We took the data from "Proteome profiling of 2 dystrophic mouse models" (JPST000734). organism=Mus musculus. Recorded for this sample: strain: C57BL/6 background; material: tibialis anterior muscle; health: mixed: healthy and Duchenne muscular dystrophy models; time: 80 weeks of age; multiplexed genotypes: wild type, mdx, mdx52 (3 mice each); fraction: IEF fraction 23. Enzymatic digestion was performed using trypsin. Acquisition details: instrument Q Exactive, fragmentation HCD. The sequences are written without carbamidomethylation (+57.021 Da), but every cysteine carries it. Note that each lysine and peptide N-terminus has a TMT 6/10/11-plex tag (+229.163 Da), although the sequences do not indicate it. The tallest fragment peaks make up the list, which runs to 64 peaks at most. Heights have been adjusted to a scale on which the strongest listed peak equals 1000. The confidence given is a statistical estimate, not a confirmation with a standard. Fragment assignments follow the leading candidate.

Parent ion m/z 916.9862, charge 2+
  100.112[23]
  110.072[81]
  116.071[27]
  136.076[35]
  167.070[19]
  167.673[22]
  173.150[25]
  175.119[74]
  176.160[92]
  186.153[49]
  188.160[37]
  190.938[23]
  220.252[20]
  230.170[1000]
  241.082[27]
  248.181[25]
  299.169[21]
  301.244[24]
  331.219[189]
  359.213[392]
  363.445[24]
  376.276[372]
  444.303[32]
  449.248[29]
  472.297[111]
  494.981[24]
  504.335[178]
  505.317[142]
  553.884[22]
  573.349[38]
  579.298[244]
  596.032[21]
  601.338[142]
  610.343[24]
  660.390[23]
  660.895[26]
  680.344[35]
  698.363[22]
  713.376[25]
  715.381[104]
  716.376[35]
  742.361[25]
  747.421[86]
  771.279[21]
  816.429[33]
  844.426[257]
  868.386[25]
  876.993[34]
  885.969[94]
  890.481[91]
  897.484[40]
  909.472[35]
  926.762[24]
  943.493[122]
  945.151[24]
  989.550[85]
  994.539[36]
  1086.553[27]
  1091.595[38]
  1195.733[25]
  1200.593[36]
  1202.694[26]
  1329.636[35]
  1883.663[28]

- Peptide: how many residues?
  11 residues in total.

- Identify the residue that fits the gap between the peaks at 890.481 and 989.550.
  With a residue mass of 99.068, valine (V) matches the gap of 99.069.

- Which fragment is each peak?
  376.276 is y1 +K, 504.335 is y2 +Q, 747.421 is y4 +NE, 890.481 is y5 +E(me), 989.550 is y6 +V, 359.213 is b1 +E, 472.297 is b2 +L, 601.338 is b3 +E, 715.381 is b4 +N, 844.426 is b5 +E, 943.493 is b6 +V, 1086.553 is b7 +E(me), 1200.593 is b8 +N, 1329.636 is b9 +E, 698.363 is b4-NH3, 331.219 is a1, 444.303 is a2, 573.349 is a3, 816.429 is a5, 230.170 is tag ion

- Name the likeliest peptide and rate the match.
  - ELENEVE(me)NEQK [very likely, 90%]

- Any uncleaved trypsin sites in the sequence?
  Zero.

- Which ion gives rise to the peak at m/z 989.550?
  m/z 989.550: y6, the last 6 residues (VENEQK), charge 1+.